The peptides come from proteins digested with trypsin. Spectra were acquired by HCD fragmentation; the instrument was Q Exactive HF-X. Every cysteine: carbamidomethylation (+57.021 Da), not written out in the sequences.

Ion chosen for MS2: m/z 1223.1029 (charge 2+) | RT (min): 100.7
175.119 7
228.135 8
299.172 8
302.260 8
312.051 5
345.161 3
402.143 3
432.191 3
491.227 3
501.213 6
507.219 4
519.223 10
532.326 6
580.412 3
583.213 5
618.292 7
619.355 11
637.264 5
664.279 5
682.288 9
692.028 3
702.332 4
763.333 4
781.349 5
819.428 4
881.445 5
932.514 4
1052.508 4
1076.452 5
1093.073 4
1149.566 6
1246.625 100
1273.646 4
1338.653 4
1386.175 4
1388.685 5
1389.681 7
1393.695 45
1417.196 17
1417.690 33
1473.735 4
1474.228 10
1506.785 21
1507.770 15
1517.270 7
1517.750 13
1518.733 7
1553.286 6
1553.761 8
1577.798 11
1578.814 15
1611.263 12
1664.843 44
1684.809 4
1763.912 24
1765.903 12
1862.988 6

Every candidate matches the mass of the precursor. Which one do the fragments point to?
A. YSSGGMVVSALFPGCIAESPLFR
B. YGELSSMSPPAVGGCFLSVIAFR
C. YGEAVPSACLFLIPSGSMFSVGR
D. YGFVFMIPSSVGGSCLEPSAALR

Candidate A.

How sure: 99%
Peak identities: y1 at 175.119, y4 at 532.326, y5 at 619.355, y7 at 819.428, y8 at 932.514, y10 at 1149.566, y11 at 1246.625, y12 at 1393.695, y13 at 1506.785, y14 at 1577.798, y15 at 1664.843, y16 at 1763.912, y17 at 1862.988, b6 at 583.213, b7 at 682.288, b8 at 781.349, b11 at 1052.508, b7-18 at 664.279, b8-18 at 763.333, CIA internal at 345.161, y14 isotope at 1578.814